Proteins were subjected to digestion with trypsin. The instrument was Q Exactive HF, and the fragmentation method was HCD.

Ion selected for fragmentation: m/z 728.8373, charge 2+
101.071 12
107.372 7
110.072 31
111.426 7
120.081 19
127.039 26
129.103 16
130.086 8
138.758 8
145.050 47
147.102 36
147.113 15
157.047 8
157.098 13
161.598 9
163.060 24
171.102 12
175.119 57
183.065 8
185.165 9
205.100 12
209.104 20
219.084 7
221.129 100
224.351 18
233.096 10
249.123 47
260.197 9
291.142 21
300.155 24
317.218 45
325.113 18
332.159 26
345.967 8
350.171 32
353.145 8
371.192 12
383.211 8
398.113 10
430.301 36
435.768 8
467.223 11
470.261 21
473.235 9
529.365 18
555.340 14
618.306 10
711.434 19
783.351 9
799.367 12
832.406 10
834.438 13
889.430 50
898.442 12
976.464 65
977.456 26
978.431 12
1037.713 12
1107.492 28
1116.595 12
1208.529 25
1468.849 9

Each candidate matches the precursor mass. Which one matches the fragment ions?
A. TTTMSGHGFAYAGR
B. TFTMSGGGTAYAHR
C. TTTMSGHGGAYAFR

B fits best.

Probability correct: 99%
Peak labels: 110.072 -> imm. H, 120.081 -> imm. F, 175.119 -> y1, 221.129 -> a2, 249.123 -> b2, 332.159 -> b3-H2O, 350.171 -> b3, 383.211 -> y3, 832.406 -> y8, 889.430 -> y9, 976.464 -> y10, 1107.492 -> y11, 1208.529 -> y12